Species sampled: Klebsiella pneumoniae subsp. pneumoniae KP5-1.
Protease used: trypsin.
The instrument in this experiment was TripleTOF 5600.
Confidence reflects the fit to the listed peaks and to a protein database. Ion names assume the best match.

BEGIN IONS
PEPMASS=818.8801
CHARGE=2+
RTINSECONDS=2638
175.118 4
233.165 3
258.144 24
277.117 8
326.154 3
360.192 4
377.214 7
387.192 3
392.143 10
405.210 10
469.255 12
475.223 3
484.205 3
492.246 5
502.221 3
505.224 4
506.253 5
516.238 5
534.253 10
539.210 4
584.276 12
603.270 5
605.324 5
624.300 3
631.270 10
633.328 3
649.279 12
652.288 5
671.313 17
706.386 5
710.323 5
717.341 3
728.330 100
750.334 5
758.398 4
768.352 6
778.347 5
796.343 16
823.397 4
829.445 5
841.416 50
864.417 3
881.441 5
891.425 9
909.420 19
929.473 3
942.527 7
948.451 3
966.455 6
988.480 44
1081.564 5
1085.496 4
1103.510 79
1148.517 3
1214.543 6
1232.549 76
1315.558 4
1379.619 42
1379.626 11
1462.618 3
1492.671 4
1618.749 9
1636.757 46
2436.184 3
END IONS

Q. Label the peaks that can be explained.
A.
728.330 → y6
1103.510 → y9
1232.549 → y10
841.416 → y7
1636.757 → precursor
988.480 → y8
258.144 → b3
909.420 → b8
671.313 → y5
796.343 → b7
649.279 → b6
584.276 → y4
469.255 → y3
1379.626 → y11
631.270 → b6-H2O
405.210 → b4
534.253 → b5
392.143 → int FED
891.425 → b8-H2O
277.117 → int FE
377.214 → a4
768.352 → a7
1214.543 → y10-H2O
966.455 → b9
506.253 → a5
778.347 → b7-H2O
516.238 → b5-H2O
881.441 → a8
710.323 → y6-H2O
1315.558 → b12
1492.671 → y12
175.118 → y1
505.224 → int LFED
1085.496 → y9-H2O
823.397 → y7-H2O
539.210 → int FEDF
387.192 → b4-H2O
1462.618 → b13
948.451 → b9-H2O

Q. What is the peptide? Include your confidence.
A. SGLFEDFLGSDFFR, 99%

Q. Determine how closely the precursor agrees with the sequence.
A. Expected m/z 818.8857; deviation -6.9 ppm.